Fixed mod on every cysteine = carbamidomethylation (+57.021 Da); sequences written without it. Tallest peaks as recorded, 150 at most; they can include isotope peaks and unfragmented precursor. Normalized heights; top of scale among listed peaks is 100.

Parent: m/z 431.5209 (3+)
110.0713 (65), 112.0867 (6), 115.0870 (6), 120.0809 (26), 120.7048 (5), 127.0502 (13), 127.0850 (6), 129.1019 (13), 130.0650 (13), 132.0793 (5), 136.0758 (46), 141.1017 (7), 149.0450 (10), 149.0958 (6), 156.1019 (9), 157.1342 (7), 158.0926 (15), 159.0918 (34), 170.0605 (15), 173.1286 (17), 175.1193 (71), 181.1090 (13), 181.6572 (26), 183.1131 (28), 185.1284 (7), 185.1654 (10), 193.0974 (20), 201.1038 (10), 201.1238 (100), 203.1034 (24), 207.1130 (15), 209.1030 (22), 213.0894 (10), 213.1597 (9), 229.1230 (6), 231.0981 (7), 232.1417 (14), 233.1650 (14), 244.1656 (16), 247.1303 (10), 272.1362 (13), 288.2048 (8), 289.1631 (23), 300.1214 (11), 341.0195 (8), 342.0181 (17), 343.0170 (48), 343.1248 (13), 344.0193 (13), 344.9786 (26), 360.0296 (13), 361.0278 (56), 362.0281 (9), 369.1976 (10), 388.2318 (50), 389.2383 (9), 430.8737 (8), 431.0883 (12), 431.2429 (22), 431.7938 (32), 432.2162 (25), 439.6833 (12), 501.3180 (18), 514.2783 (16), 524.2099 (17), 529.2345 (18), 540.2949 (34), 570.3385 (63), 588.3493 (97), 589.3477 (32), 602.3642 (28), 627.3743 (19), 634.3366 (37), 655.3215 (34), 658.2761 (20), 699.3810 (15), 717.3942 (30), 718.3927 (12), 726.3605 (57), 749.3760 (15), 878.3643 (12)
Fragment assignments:
  175.1193 y1
  232.1417 y2
  369.1976 y3
  529.2345 y4
  658.2761 y5
  878.3643 y7
  439.6833 y7(2+)
  229.1230 b2
  158.0926 y1-NH3
  524.2099 y8-NH3(2+)
  201.1238 a2
  110.0713 immonium H
  112.0867 immonium R-NH3
  136.0758 immonium Y
  159.0918 immonium W
Leading candidate: EVWGYECHGR
Probability correct: 99%
Calculated monoisotopic mass: 1291.5404 Da; Precursor error: +0.4 ppm; Matched intensity: 25%; Cleavages seen: 7 of 9; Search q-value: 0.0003; From protein: Probable transcriptional regulatory protein (Rv2884, I6X5M3); Residues: 191-200; Observed mass: 1291.541 Da; Residues whose order the peaks leave open: E1-V2, G4-Y5

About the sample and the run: Species: Mycobacterium tuberculosis H37Rv. The digest was prepared with trypsin. The peptides were measured on Orbitrap Eclipse.